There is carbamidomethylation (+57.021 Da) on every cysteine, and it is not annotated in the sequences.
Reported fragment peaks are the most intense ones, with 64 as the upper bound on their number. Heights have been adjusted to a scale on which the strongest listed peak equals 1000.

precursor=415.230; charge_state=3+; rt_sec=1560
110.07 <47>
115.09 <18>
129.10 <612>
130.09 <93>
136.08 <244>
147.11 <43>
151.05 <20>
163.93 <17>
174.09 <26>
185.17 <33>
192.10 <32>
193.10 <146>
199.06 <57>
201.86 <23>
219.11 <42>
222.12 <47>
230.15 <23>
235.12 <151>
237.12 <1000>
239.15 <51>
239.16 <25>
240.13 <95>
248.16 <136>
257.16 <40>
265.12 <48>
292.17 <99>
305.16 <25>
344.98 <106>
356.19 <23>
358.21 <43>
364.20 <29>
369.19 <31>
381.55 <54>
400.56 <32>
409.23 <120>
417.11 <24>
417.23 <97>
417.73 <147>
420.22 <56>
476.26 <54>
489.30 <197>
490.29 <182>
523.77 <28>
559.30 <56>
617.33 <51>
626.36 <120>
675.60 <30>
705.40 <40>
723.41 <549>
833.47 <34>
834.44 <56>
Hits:
#1 TYKQPHLQTK (confident)
Modifications: none
Monoisotopic mass: 1242.6721 Da
Explained intensity: 78%
From protein: Nucleolar and spindle-associated protein 1 (NUSAP1, Q9BXS6)
Protein positions: 402-411
Neutral mass: 1242.668 Da
Matched peaks:
110.07  imm. H
129.10  y_1-H2O
130.09  y_1-NH3
136.08  imm. Y
147.11  y_1
230.15  y_2-H2O
235.12  int. PH
237.12  a_2
248.16  y_2
257.16  int. KQ
265.12  b_2
292.17  int. YK
358.21  y_3-H2O
369.19  b_6-H2O++
381.55  y_9+++
409.23  precursor-H2O+++
417.23  y_7-H2O++
420.22  int. YKQ
476.26  int. QPHL
489.30  y_4
490.29  y_8++
626.36  y_5
705.40  y_6-H2O
723.41  y_6
833.47  y_7-H2O
834.44  y_7-NH3

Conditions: Origin (species): Homo sapiens. The digestion used trypsin. Fragmentation: HCD.